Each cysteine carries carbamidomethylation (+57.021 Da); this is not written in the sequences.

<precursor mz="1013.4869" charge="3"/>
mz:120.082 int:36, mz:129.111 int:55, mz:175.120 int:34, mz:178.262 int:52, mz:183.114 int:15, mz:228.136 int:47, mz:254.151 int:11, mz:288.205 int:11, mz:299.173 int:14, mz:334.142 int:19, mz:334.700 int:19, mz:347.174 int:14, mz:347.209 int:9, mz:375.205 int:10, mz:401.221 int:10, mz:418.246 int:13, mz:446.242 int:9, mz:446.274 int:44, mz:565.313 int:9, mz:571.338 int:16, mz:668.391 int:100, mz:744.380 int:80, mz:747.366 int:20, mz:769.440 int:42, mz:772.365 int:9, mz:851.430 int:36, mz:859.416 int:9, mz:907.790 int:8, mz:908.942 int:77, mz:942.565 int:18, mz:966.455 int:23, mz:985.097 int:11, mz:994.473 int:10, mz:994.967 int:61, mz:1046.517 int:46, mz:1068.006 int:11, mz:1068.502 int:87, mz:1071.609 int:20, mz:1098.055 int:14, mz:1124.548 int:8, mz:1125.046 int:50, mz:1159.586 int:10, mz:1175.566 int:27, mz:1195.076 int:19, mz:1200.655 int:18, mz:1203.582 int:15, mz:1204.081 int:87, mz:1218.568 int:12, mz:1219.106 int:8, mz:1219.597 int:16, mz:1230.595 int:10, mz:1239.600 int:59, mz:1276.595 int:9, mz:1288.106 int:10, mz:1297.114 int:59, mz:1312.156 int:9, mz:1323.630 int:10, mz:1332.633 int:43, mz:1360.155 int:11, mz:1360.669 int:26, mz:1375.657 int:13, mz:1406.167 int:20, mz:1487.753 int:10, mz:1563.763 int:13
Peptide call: GAVFADAGTLFGN[Deamidated]DVDLRGDGIEGEDASLR
Reliability: very strong, 99%
Calculated monoisotopic mass: 3037.4265 Da; Precursor error: +4.1 ppm; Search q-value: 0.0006; Source protein: Outer membrane protein assembly factor BamA (omp1, Q2K8Y0); Location: 707-736; Taxon: Rhizobium etli; Precursor neutral mass: 3037.439 Da; Residues whose order the peaks leave open: G1-V3, V15-D16, L17-R18, G19-D20, G21-E23, G24-D26, A27-S28
Peak identities:
imm F	120.082
y1	175.120
b3	228.136
y2	288.205
internal-FAD	334.142
a4	347.209
b4	375.205
a5	418.246
b5	446.242
y4	446.274
y14²⁺	744.380
y7	747.366
b9-H2O	772.365
y16²⁺	851.430
y17²⁺	908.942
y18²⁺	966.455
y19²⁺	994.967
y10	1046.517
y20²⁺	1068.502
y21²⁺	1125.046
y22²⁺	1175.566
y23-H2O²⁺	1195.076
y23²⁺	1204.081
y12	1218.568
y24-H2O²⁺	1230.595
y24²⁺	1239.600
y25²⁺	1297.114
y26-H2O²⁺	1323.630
y27²⁺	1406.167
y14	1487.753

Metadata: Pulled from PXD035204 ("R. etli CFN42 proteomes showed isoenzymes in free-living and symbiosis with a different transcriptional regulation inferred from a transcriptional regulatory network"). Source organism: Rhizobium etli CFN 42. Recorded for this sample: strain: CFN42; material: bacteroids from root nodules; setting: symbiosis with Phaseolus vulgaris; time: 18 days post-inoculation. Enzyme: trypsin. Fragmentation by HCD; spectra measured on LTQ.